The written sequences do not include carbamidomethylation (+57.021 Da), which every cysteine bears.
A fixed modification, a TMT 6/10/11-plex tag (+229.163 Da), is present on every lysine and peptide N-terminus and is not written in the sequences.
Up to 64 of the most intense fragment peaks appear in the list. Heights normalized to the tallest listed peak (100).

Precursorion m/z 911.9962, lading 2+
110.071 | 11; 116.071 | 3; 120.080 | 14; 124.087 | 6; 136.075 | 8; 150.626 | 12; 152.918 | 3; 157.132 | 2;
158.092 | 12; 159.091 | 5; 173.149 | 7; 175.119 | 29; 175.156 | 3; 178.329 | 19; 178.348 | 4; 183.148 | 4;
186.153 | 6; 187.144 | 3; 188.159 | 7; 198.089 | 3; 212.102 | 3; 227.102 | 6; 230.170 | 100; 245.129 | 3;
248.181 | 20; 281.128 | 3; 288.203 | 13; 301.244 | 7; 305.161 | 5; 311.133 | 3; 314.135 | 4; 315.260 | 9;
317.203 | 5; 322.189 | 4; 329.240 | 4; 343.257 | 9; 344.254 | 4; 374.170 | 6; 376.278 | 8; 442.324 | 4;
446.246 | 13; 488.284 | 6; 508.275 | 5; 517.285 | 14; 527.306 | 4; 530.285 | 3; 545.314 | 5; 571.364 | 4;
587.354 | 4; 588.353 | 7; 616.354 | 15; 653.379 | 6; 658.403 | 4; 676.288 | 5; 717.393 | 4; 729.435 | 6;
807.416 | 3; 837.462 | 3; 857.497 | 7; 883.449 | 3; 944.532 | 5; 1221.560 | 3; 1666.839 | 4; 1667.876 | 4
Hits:
- SEAVLQSPEFAIFR (prob. 99%)
Explained intensity: 49%
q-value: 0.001
Fragment matches: 120.080 = Imm-F, 158.092 = y1-NH3, 175.119 = y1, 230.170 = intact tag, 305.161 = y2-NH3, 314.135 = internal-SPE, 317.203 = b1, 322.189 = y2, 374.170 = internal-PEF, 446.246 = b2, 517.285 = b3, 588.353 = a4, 616.354 = b4, 653.379 = y5, 729.435 = b5, 857.497 = b6, 944.532 = b7

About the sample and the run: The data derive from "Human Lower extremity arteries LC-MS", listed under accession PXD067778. The origin of the sample is Homo sapiens. Recorded for this sample: material: lower extremity artery. Proteolysis was carried out with trypsin. Spectra from TripleTOF 5600, fragmentation method HCD.